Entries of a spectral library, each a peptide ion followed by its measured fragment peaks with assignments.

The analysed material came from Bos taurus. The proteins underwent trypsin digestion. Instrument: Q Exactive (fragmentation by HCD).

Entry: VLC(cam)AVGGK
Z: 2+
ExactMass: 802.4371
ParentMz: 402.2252
m_z: [144.138, 147.045, 147.113, 157.098, 162.076, 171.113, 175.119, 183.113, 185.165, 197.129, 200.139, 201.123, 202.108, 207.113, 213.160, 216.899, 218.150, 229.117, 233.092, 233.165, 242.151, 251.103, 252.106, 259.145, 260.197, 261.160, 273.173, 274.118, 276.171, 279.097, 284.196, 288.202, 289.187, 294.181, 304.003, 304.164, 324.707, 344.145, 345.148, 360.228, 388.197, 388.255, 389.214, 409.210, 410.210, 419.242, 431.266, 474.306, 501.340, 502.310, 522.293, 523.294, 524.298, 561.317, 564.320, 591.291, 621.314, 637.319, 638.323, 639.325, 648.408, 690.355, 692.378, 704.379]
intensity: [19, 7, 30, 19, 3, 4, 9, 4, 11, 3, 3, 7, 40, 5, 5, 12, 20, 6, 12, 40, 3, 11, 13, 4, 4, 24, 4, 6, 6, 12, 5, 5, 26, 41, 3, 11, 7, 10, 12, 11, 3, 69, 3, 6, 7, 6, 11, 3, 33, 4, 8, 16, 18, 3, 8, 18, 5, 5, 20, 53, 100, 4, 3, 7]
ann: [null, null, "y1", null, null, null, null, null, "a2", null, null, null, null, null, "b2", null, null, null, null, null, null, null, null, null, null, "y3", null, null, null, null, null, null, null, null, null, null, null, null, null, "y4", null, null, null, null, null, null, "y5", null, null, null, null, null, null, null, null, "y6", null, null, null, "b7-H2O", null, null, null, "y7"]
Confidence in the match: confident

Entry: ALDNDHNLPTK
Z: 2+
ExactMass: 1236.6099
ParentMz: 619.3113
m_z: [147.113, 157.134, 175.119, 181.098, 183.150, 185.129, 201.123, 211.145, 215.786, 215.813, 225.099, 229.118, 230.150, 245.095, 248.161, 278.115, 300.158, 303.981, 336.155, 342.112, 345.215, 360.124, 365.195, 409.208, 445.213, 455.191, 458.298, 473.207, 511.204, 527.252, 531.275, 538.250, 545.307, 556.261, 561.279, 576.773, 579.767, 583.793, 586.774, 593.763, 601.317, 602.247, 610.300, 610.797, 611.279, 638.298, 693.227, 709.287, 709.409, 735.041, 739.315, 765.390, 780.327, 876.394, 893.412, 921.422, 922.424, 938.468, 953.451, 1015.470, 1026.459, 1035.489, 1053.494, 1093.497]
intensity: [32, 68, 18, 13, 17, 25, 17, 10, 54, 49, 31, 15, 11, 38, 20, 17, 11, 28, 64, 43, 50, 27, 11, 33, 22, 14, 13, 92, 15, 30, 15, 20, 14, 100, 12, 19, 14, 15, 15, 15, 21, 76, 14, 22, 38, 10, 9, 14, 15, 9, 11, 16, 21, 9, 39, 11, 17, 16, 11, 35, 21, 13, 46, 9]
ann: ["y1", "a2", null, null, null, "b2", null, null, null, null, null, null, "y2-H2O", null, "y2", null, "b3", null, null, null, "y3", null, "internal HNL", null, null, null, "y4", null, null, "y9++", null, null, null, null, null, null, null, "y10++", null, null, null, null, "p-H2O++", "p-NH3++", null, null, null, null, "y6", null, null, null, "b7", "b8-NH3", "b8", null, null, "y8", null, null, null, "y9-H2O", "y9", null]
Confidence in the match: confident

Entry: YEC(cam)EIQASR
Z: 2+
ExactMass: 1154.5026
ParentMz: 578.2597
m_z: [143.118, 147.112, 157.097, 171.113, 175.119, 185.092, 202.084, 212.103, 213.086, 217.466, 217.492, 226.081, 230.115, 240.097, 243.110, 251.103, 254.114, 265.119, 290.080, 293.113, 299.135, 303.984, 311.172, 333.189, 335.174, 355.068, 356.074, 357.071, 370.209, 373.208, 380.196, 398.204, 423.710, 453.142, 461.246, 477.751, 478.256, 492.244, 497.698, 512.786, 515.288, 563.527, 567.242, 569.310, 569.813, 570.230, 572.598, 573.249, 573.587, 574.328, 703.368, 731.322, 737.846, 739.828, 762.389, 783.434, 863.405, 866.383, 876.411, 877.418, 891.420, 894.391, 913.545, 992.451]
intensity: [20, 23, 10, 16, 18, 11, 11, 8, 8, 14, 45, 10, 11, 11, 15, 36, 10, 71, 14, 26, 20, 19, 13, 19, 10, 9, 19, 9, 35, 21, 11, 55, 9, 15, 40, 9, 44, 11, 12, 9, 14, 10, 10, 9, 14, 13, 10, 13, 19, 27, 28, 8, 13, 28, 15, 10, 100, 8, 9, 16, 11, 18, 11, 20]
ann: [null, null, null, null, "y1", null, null, null, null, null, null, null, null, null, null, null, null, "a2", null, "b2", null, null, null, "y3", null, null, null, null, null, null, null, null, null, "b3", "y4", null, null, null, null, null, null, null, null, null, null, null, null, null, null, "y5", "y6", null, null, null, null, null, "y7", null, null, null, null, null, null, "y8"]
Confidence in the match: confident

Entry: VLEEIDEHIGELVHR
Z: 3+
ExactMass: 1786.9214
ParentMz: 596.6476
m_z: [147.113, 159.091, 173.128, 175.119, 183.076, 185.165, 199.180, 201.122, 213.159, 215.138, 215.719, 215.745, 223.155, 227.174, 233.165, 243.133, 251.150, 259.092, 259.144, 267.150, 276.171, 294.181, 304.001, 304.165, 352.165, 423.239, 441.251, 448.257, 451.233, 459.258, 498.274, 522.249, 545.291, 579.333, 590.319, 590.644, 602.811, 631.373, 649.984, 659.347, 659.856, 680.355, 681.358, 710.395, 723.867, 725.359, 744.472, 753.311, 760.411, 761.362, 768.910, 779.385, 788.394, 807.462, 819.398, 823.478, 831.493, 844.928, 876.484, 960.524, 961.547, 966.430, 967.429, 968.536]
intensity: [32, 10, 10, 16, 8, 61, 22, 10, 21, 12, 52, 22, 12, 10, 11, 12, 14, 7, 16, 9, 20, 99, 13, 100, 10, 70, 39, 7, 30, 10, 30, 8, 6, 23, 7, 11, 13, 10, 7, 20, 13, 7, 7, 34, 12, 8, 8, 8, 7, 7, 7, 21, 50, 9, 6, 11, 16, 22, 9, 11, 7, 10, 17, 7]
ann: [null, null, null, "y1", null, "a2", null, null, "b2", null, null, null, null, null, null, null, null, null, null, null, null, null, null, null, null, null, null, null, null, null, null, null, "y9++", null, null, "p-H2O+++", "y10++", null, null, "y11++", null, "b12-H2O++", "b6-H2O", "y6", "y12++", null, null, null, null, null, null, "y13-H2O++", "y13++", null, null, "y7", null, "y14++", null, "y8", null, null, null, null]
Confidence in the match: confident